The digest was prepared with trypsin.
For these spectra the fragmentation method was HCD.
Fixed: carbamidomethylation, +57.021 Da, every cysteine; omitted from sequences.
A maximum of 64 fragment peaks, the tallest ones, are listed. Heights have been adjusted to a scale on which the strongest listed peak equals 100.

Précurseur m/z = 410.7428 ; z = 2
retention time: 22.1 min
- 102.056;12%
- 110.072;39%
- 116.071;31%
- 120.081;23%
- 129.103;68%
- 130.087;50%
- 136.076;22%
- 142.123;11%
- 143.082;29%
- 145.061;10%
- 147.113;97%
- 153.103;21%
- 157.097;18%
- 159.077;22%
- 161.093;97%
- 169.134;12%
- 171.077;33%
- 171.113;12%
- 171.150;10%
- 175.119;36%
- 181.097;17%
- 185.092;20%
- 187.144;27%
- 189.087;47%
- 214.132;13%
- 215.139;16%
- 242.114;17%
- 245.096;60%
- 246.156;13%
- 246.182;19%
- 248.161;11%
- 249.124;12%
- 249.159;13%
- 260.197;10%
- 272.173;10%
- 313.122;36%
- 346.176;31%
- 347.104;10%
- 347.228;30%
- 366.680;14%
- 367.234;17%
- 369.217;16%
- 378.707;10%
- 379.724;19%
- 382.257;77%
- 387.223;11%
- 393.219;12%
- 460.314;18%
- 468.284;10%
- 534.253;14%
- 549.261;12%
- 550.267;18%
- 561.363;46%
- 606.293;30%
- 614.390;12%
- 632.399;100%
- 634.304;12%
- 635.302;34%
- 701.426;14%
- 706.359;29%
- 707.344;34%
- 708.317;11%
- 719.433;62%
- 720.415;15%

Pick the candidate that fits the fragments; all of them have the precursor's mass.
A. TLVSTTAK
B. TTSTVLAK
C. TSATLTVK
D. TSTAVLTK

C, which is TSATLTVK.

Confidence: confident
Identified fragments: 147.11 (y1+ +K), 246.18 (y2+ +V), 347.23 (y3+ +T), 460.31 (y4+ +L), 561.36 (y5+ +T), 632.40 (y6+ +A), 719.43 (y7+ +S), 189.09 (b2+ +TS), 129.10 (y1-H2O+), 130.09 (y1-NH3+), 614.39 (y6-H2O+), 701.43 (y7-H2O+), 171.08 (b2-H2O+), 242.11 (b3-H2O+), 161.09 (a2+), 387.22 (int. ATLT)